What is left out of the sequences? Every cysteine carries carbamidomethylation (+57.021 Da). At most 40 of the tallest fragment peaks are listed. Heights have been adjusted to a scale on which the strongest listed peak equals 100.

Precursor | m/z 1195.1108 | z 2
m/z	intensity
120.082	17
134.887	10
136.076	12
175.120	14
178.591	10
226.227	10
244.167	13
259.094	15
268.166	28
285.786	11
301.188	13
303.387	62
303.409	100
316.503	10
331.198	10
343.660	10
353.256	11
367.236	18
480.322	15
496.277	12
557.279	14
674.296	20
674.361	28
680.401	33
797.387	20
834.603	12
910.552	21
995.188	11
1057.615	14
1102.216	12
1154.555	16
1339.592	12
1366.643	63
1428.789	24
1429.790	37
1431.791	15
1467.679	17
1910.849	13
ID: IPGLVEALETPDSNVCSIYSPK (90%)
Modifications: only the fixed ones; Formula: C105H169N25O36S; Matched intensity: 30%; Backbone bonds with an ion: 8 of 21; Protein: Sulfide:quinone oxidoreductase, mitochondrial (Sqor, Q9VZF6); Residues: 154-175; Organism: Drosophila melanogaster
Annotated peaks: 1366.64 is y12 | 680.40 is b7 | 268.17 is b3 | 367.24 is internal PGLV | 1467.68 is y13 | 1154.56 is y10 | 480.32 is b5 | 244.17 is y2 | 136.08 is immonium Y | 496.28 is internal PGLVE | 331.20 is y3

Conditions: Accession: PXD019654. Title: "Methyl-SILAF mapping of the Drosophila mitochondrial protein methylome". Source organism: Drosophila melanogaster. Protease: trypsin. Tandem mass spectra were obtained by HCD.